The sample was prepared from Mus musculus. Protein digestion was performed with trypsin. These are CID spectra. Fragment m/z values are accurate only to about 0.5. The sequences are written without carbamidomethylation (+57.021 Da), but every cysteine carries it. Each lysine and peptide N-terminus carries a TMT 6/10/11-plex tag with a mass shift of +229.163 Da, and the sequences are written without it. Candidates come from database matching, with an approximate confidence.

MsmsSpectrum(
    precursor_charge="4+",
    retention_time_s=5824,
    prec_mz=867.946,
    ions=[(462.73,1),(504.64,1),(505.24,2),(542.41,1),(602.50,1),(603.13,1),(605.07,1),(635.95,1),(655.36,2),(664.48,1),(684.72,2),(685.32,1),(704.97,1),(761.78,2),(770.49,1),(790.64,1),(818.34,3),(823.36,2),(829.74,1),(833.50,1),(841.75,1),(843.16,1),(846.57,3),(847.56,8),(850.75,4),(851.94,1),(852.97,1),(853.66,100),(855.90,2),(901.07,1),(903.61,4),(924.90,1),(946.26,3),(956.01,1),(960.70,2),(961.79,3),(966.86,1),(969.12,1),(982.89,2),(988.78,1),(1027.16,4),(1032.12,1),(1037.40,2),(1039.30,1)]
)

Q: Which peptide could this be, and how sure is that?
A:
#1 IQAIDATDSCIMDIGLDHMVGLEHVEK, 99%

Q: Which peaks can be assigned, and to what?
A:
505.24: y2
818.34: y12 2+
903.61: y14 2+